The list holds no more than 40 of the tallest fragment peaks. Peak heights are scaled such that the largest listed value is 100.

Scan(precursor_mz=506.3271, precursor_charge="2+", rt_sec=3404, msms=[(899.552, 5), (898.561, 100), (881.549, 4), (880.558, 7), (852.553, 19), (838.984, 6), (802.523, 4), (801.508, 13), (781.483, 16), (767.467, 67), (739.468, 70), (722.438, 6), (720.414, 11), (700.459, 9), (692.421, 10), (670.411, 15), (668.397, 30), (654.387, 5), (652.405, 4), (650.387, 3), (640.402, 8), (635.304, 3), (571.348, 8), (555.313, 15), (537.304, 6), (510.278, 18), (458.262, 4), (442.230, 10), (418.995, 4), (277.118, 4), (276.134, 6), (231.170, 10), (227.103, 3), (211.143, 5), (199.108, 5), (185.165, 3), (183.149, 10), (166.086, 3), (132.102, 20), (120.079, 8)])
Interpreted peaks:
132.102	y1
231.170	y2
700.459	y6
801.508	y7
898.561	y8
211.143	b2
555.313	b5
668.397	b6
781.483	b7
880.558	b8
537.304	b5-H2O
650.387	b6-H2O
183.149	a2
640.402	a6
852.553	a8
199.108	int. PT
442.230	int. PTDK
458.262	int. TDKL
Top hit: IPTDKLLVI 0.99
Chemical formula: C48H86N10O13; Cleavages seen: 7 of 8; Precursor neutral mass: 1010.640 Da; Residues the ladder does not order: D4-K5

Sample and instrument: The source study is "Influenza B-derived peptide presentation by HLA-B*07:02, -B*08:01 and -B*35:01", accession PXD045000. The analysed material came from Homo sapiens. Experimental condition: strain: C1R.B*07:02; material: B-lymphoblastoid cells; genotype: transfected with HLA-B*07:02; treatment: uninfected; extract: HLA class I peptides immunopurified with W6/32 antibody; fraction: pool 7. The experiment did not involve protease digestion of the sample. Tandem mass spectra were obtained on Q Exactive.